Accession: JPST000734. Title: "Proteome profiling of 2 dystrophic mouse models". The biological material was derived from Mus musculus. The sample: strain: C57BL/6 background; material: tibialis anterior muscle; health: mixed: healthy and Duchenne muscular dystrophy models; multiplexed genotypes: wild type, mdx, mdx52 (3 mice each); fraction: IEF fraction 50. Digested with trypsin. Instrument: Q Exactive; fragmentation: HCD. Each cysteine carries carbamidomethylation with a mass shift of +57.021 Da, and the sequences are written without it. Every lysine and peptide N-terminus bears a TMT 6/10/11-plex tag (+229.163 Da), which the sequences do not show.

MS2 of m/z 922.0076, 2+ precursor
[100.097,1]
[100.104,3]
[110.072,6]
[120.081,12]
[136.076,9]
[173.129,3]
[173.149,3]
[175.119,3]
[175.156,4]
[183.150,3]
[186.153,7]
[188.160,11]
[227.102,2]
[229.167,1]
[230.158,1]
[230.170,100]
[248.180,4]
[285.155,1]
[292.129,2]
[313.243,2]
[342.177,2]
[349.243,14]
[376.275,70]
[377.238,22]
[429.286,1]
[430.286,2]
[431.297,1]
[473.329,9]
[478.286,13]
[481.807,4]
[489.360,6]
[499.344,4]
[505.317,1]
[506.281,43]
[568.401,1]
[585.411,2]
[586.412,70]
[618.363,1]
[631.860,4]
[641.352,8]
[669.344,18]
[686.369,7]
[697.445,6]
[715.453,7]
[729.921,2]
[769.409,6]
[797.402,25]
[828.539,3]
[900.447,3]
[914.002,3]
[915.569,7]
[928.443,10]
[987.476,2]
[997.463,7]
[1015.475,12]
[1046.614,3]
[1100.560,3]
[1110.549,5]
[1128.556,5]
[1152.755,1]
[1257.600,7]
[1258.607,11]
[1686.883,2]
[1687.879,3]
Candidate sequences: {"FEYQMSLEPIK": "confident, 99%"}
Modifications: only the fixed ones
Theoretical neutral mass: 1842.0003 Da
Error: +0.2 ppm
Bonds covered: 10 of 10
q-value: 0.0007
Precursor neutral mass: 1842.001 Da
Explained peaks: imm(F) at 120.081, imm(Y) at 136.076, int(EP) at 227.102, whole tag at 230.170, int(YQ) at 292.129, a1 at 349.243, y1 at 376.275, b1 at 377.238, a2 at 478.286, y2 at 489.360, b2 at 506.281, y3-H2O at 568.401, y3 at 586.412, a3 at 641.352, b3 at 669.344, y4-H2O at 697.445, y4 at 715.453, a4 at 769.409, b4 at 797.402, y5 at 828.539, a5 at 900.447, y6 at 915.569, b5 at 928.443, a6 at 987.476, b6-H2O at 997.463, b6 at 1015.475, y7 at 1046.614, a7 at 1100.560, b7-H2O at 1110.549, b7 at 1128.556, b8 at 1257.600, b8+i at 1258.607